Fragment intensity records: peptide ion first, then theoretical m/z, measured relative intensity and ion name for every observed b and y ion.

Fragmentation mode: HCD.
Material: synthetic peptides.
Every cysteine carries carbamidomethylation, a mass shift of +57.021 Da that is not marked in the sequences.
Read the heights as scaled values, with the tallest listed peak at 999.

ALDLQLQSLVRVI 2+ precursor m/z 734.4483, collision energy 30
<pre>
- mz: 185.128, int: 398 [b(2)]
- mz: 300.155, int: 999 [b(3)]
- mz: 387.271, int: 465 [y(3)]
- mz: 486.340, int: 314 [y(4)]
- mz: 541.298, int: 201 [b(5)]
- mz: 686.456, int: 594 [y(6)]
- mz: 814.515, int: 860 [y(7)]
- mz: 927.599, int: 889 [y(8)]
- mz: 1055.657, int: 594 [y(9)]
- mz: 1168.741, int: 281 [y(10)]
</pre>

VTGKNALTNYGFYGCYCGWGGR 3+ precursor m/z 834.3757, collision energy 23
<pre>
- mz: 175.119, int: 52 [y(1)]
- mz: 201.123, int: 76 [b(2)]
- mz: 232.140, int: 72 [y(2)]
- mz: 289.162, int: 402 [y(3)]
- mz: 428.182, int: 83 [y(7)^2]
- mz: 450.251, int: 62 [b(9)^2]
- mz: 475.241, int: 58 [y(4)]
- mz: 508.197, int: 133 [y(8)^2]
- mz: 531.783, int: 95 [b(10)^2]
- mz: 532.263, int: 280 [y(5)]
- mz: 536.708, int: 63 [y(9)^2]
- mz: 560.293, int: 152 [b(11)^2]
- mz: 571.320, int: 48 [b(6)]
- mz: 618.240, int: 223 [y(10)^2]
- mz: 633.828, int: 190 [b(12)^2]
- mz: 684.404, int: 126 [b(7)]
- mz: 691.774, int: 99 [y(11)^2]
- mz: 692.293, int: 375 [y(6)]
- mz: 715.359, int: 137 [b(13)^2]
- mz: 720.285, int: 100 [y(12)^2]
- mz: 743.870, int: 53 [b(14)^2]
- mz: 785.452, int: 112 [b(8)]
- mz: 801.816, int: 107 [y(13)^2]
- mz: 823.885, int: 101 [b(15)^2]
- mz: 855.357, int: 369 [y(7)]
- mz: 858.838, int: 52 [y(14)^2]
- mz: 899.495, int: 163 [b(9)]
- mz: 985.432, int: 68 [b(17)^2]
- mz: 1015.387, int: 279 [y(8)]
- mz: 1062.558, int: 116 [b(10)]
- mz: 1072.409, int: 999 [y(9)]
- mz: 1106.983, int: 52 [b(19)^2]
- mz: 1119.579, int: 176 [b(11)]
- mz: 1151.002, int: 83 [y(20)^2]
- mz: 1235.472, int: 488 [y(10)]
- mz: 1266.648, int: 230 [b(12)]
- mz: 1382.541, int: 74 [y(11)]
- mz: 1439.562, int: 224 [y(12)]
</pre>

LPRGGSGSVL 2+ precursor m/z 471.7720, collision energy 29
<pre>
- mz: 132.102, int: 348 [y(1)]
- mz: 211.144, int: 4 [b(2)]
- mz: 231.170, int: 116 [y(2)]
- mz: 284.664, int: 5 [b(6)^2]
- mz: 313.174, int: 4 [b(7)^2]
- mz: 318.202, int: 3 [y(3)]
- mz: 356.690, int: 82 [b(8)^2]
- mz: 367.245, int: 11 [b(3)]
- mz: 406.225, int: 33 [b(9)^2]
- mz: 415.230, int: 15 [y(9)^2]
- mz: 424.267, int: 3 [b(4)]
- mz: 481.288, int: 8 [b(5)]
- mz: 568.320, int: 26 [b(6)]
- mz: 625.342, int: 80 [b(7)]
- mz: 712.374, int: 999 [b(8)]
- mz: 732.400, int: 16 [y(8)]
- mz: 811.442, int: 629 [b(9)]
- mz: 829.453, int: 68 [y(9)]
</pre>

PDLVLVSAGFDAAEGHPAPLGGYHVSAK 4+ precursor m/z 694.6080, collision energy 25
<pre>
- mz: 147.113, int: 58 [y(1)]
- mz: 213.087, int: 442 [b(2)]
- mz: 305.182, int: 82 [y(3)]
- mz: 326.171, int: 836 [b(3)]
- mz: 404.250, int: 41 [y(4)]
- mz: 409.711, int: 52 [y(8)^2]
- mz: 425.239, int: 875 [b(4)]
- mz: 464.246, int: 35 [y(14)^3]
- mz: 514.780, int: 159 [y(10)^2]
- mz: 530.939, int: 65 [y(16)^3]
- mz: 538.324, int: 991 [b(5)]
- mz: 541.309, int: 52 [y(5)]
- mz: 554.618, int: 117 [y(17)^3]
- mz: 592.960, int: 159 [y(18)^3]
- mz: 598.825, int: 132 [y(12)^2]
- mz: 637.392, int: 835 [b(6)]
- mz: 641.983, int: 307 [y(19)^3]
- mz: 660.990, int: 508 [y(20)^3]
- mz: 667.354, int: 131 [y(13)^2]
- mz: 684.669, int: 443 [y(21)^3]
- mz: 695.865, int: 366 [y(14)^2]
- mz: 713.680, int: 792 [y(22)^3]
- mz: 724.424, int: 178 [b(7)]
- mz: 746.703, int: 637 [y(23)^3]
- mz: 760.386, int: 290 [y(15)^2]
- mz: 761.394, int: 135 [y(7)]
- mz: 784.397, int: 544 [y(24)^3]
- mz: 791.394, int: 42 [b(24)^3]
- mz: 795.461, int: 82 [b(8)]
- mz: 795.905, int: 625 [y(16)^2]
- mz: 817.420, int: 104 [y(25)^3]
- mz: 818.416, int: 205 [y(8)]
- mz: 831.423, int: 599 [y(17)^2]
- mz: 852.483, int: 219 [b(9)]
- mz: 855.115, int: 50 [y(26)^3]
- mz: 874.436, int: 87 [b(18)^2]
- mz: 888.937, int: 999 [y(18)^2]
- mz: 962.471, int: 353 [y(19)^2]
- mz: 990.982, int: 844 [y(20)^2]
- mz: 1026.500, int: 327 [y(21)^2]
- mz: 1028.552, int: 103 [y(10)]
- mz: 1070.016, int: 574 [y(22)^2]
- mz: 1119.551, int: 94 [y(23)^2]
- mz: 1176.093, int: 45 [y(24)^2]
- mz: 1196.642, int: 86 [y(12)]
</pre>

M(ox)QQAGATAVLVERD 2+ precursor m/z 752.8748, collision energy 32
<pre>
- mz: 276.101, int: 613 [b(2)]
- mz: 290.146, int: 126 [y(2)]
- mz: 404.160, int: 542 [b(3)]
- mz: 419.188, int: 189 [y(3)]
- mz: 475.197, int: 149 [b(4)]
- mz: 518.257, int: 241 [y(4)]
- mz: 532.218, int: 35 [b(5)]
- mz: 603.255, int: 40 [b(6)]
- mz: 631.341, int: 343 [y(5)]
- mz: 704.303, int: 18 [b(7)]
- mz: 730.409, int: 180 [y(6)]
- mz: 775.340, int: 13 [b(8)]
- mz: 801.446, int: 259 [y(7)]
- mz: 874.409, int: 14 [b(9)]
- mz: 902.494, int: 421 [y(8)]
- mz: 973.531, int: 209 [y(9)]
- mz: 1030.553, int: 999 [y(10)]
- mz: 1101.590, int: 839 [y(11)]
- mz: 1229.648, int: 483 [y(12)]
- mz: 1357.707, int: 27 [y(13)]
</pre>